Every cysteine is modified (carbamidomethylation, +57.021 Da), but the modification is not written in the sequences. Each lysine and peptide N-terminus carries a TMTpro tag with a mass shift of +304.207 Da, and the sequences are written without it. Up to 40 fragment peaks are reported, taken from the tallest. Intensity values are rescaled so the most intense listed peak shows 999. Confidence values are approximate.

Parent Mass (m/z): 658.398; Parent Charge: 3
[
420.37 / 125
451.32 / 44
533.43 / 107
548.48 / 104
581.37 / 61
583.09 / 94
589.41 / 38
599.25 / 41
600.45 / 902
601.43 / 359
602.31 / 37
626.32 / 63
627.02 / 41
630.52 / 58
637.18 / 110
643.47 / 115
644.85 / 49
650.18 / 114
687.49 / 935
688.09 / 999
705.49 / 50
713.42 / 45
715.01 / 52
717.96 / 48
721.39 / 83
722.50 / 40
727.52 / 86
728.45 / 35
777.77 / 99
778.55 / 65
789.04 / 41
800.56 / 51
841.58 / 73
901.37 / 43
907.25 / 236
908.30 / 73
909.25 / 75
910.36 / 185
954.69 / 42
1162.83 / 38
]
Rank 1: DLPPVKDPGALSR (prob. 0.98)
Formula: C76[13C]14H151N19[15N]4O25; Backbone bonds with an ion: 5 of 12; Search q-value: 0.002; Neutral mass: 1972.172 Da
Marked peaks: [(420.37, "b1"), (533.43, "b2"), (600.45, "y6"), (601.43, "y6 isotope"), (630.52, "b3"), (687.49, "b7^2+"), (721.39, "y11^2+"), (727.52, "b4"), (728.45, "b4 isotope"), (777.77, "y12^2+")]

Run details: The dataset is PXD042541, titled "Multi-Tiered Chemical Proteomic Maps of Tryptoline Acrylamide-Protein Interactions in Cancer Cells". Material from Homo sapiens was analysed. The sample: strain: Ramos; material: cells. Proteins were digested with trypsin. Dissociation method: CID. Fragments were measured at unit resolution, so match them within 0.5 m/z.